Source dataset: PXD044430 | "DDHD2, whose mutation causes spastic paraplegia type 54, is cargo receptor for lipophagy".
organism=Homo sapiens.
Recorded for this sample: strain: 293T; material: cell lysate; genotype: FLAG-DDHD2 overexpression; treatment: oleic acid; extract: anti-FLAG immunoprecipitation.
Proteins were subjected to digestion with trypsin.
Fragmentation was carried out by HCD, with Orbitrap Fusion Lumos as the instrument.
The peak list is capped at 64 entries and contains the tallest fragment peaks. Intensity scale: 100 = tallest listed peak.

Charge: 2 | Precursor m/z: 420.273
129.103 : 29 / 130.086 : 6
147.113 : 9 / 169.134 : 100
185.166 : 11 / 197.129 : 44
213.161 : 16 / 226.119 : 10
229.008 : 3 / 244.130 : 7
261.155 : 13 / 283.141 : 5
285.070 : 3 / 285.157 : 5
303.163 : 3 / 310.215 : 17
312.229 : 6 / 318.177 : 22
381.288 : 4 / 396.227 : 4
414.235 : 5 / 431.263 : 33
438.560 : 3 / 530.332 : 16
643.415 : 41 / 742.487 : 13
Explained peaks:
a2: 169.13
b2: 197.13
y6: 643.42
y4: 431.26
y1-H2O: 129.10
y3: 318.18
b3: 310.22
y5: 530.33
int(VL): 213.16
y7: 742.49
y2: 261.16
int(VL-CO): 185.17
y1: 147.11
y2-NH3: 244.13
y1-NH3: 130.09
int(VLV): 312.23
y4-NH3: 414.24
int(LGN): 285.16
Candidate: PVLVLGNK (99%)
Modified residues: none
Formula: C39H70N10O10
Measured neutral mass: 838.531 Da
Cleavage: one end was not made by the enzyme
Order not fixed by the main ion series: none